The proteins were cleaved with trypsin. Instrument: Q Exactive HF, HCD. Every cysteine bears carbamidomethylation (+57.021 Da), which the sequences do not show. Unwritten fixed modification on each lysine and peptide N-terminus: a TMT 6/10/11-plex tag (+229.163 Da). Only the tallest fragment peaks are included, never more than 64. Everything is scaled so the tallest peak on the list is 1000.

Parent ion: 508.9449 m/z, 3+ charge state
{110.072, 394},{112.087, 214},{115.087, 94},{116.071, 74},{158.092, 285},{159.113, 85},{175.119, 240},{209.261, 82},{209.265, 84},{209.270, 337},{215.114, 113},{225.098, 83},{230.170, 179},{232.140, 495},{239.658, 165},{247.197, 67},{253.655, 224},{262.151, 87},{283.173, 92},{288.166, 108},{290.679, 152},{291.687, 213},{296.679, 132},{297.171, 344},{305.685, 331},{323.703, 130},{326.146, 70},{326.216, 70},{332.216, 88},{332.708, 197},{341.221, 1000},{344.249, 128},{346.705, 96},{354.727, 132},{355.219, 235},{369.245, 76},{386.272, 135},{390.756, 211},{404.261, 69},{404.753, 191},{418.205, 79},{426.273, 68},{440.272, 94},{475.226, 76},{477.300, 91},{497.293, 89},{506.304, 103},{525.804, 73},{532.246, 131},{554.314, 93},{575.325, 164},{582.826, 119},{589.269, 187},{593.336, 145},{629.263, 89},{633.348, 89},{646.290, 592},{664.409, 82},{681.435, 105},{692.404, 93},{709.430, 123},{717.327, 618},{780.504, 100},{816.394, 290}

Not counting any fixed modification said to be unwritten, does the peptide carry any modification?
Nope.

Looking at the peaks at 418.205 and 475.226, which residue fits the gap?
That is a gap of 57.021, so it matches glycine (G) (residue mass 57.021).

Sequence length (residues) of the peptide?
14 residues in total.

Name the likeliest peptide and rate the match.
RHSVVAGGGGGEGR - 99%

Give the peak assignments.
110.072 [immonium H]; 112.087 [immonium R-NH3]; 158.092 [y1-NH3]; 175.119 [y1]; 215.114 [y2-NH3]; 225.098 [int HS]; 230.170 [cleaved tag]; 232.140 [y2]; 253.655 [b2-NH3^2+]; 296.679 [b3-H2O^2+]; 297.171 [b3-NH3^2+]; 305.685 [b3^2+]; 346.705 [b4-NH3^2+]; 355.219 [b4^2+]; 386.272 [b1]; 404.753 [b5^2+]; 418.205 [y4]; 440.272 [b6^2+]; 475.226 [y5]; 497.293 [b8^2+]; 506.304 [b2-NH3]; 525.804 [b9^2+]; 532.246 [y6]; 554.314 [b10^2+]; 582.826 [b11^2+]; 589.269 [y7]; 593.336 [b3-NH3]; 629.263 [y8-NH3]; 646.290 [y8]; 681.435 [a4]; 692.404 [b4-NH3]; 709.430 [b4]; 717.327 [y9]; 816.394 [y10]

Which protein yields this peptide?
La-related protein 1 (LARP1, Q6PKG0), residues 1038 to 1051.

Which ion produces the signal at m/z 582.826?
The peak at m/z 582.826 belongs to b11^2+, i.e. the first 11 residues (RHSVVAGGGGG), charge 2+.

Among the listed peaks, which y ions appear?
y1, y2, y4, y5, y6, y7, y8, y9 and y10.

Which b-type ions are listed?
b1, b3, b4, b5, b6, b8, b9, b10 and b11.